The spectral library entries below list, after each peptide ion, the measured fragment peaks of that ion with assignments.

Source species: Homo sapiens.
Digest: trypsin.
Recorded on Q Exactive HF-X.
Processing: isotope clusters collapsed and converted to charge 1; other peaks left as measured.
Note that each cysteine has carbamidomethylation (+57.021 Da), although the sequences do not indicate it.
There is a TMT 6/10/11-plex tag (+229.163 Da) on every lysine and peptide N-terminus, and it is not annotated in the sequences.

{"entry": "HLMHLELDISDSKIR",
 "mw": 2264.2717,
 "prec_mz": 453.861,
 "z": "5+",
 "mz": [102.06, 110.07, 112.09, 120.08, 157.06, 158.09, 170.12, 175.07, 175.12, 194.62, 201.12, 203.07, 215.14, 223.16, 229.12, 230.17, 241.11, 243.13, 251.15, 271.18, 288.20, 339.23, 352.72, 357.74, 362.18, 367.23, 376.28, 380.19, 382.19, 445.30, 458.78, 480.31, 560.33, 575.37, 578.38, 583.36, 608.31, 611.36, 645.46, 647.36, 720.42, 732.49, 748.41, 777.43, 779.44, 780.44, 830.49, 833.50, 847.52, 861.50, 917.53, 934.55, 962.55, 990.54, 1005.54, 1029.63, 1047.64, 1057.62, 1103.63, 1162.67, 1200.64, 1218.65, 1275.75, 1340.88],
 "intensity": [5, 50, 2, 2, 3, 3, 3, 3, 19, 3, 7, 3, 4, 3, 2, 17, 3, 6, 5, 3, 3, 2, 2, 2, 3, 15, 2, 2, 2, 5, 4, 22, 3, 4, 3, 4, 2, 53, 2, 5, 59, 54, 92, 7, 3, 4, 2, 12, 32, 22, 4, 100, 10, 57, 2, 3, 23, 5, 7, 15, 3, 28, 5, 3],
 "ion": ["immonium E", "immonium H", "immonium R-NH3", "", "", "y1-NH3", "", "internal SD-CO", "y1", "", "internal IS", "internal SD", "internal LE-CO", "internal HL-CO", "internal LD", "tag ion", "", "internal LE", "internal HL", "y2-NH3", "y2", "a1", "", "y4-H2O++", "internal HLE-H2O", "b1", "", "internal HLE", "internal LMH", "internal SK", "y6-H2O++", "b2", "internal DSK", "", "", "a3", "", "b3", "y3", "internal SDSK", "a4", "y4", "b4", "", "", "", "y5-NH3", "a5", "y5", "b5", "y6-NH3", "y6", "a6", "b6", "", "y7-H2O", "y7", "", "b7", "y8", "b8-H2O", "b8", "y9", ""]}
Posterior probability: 99%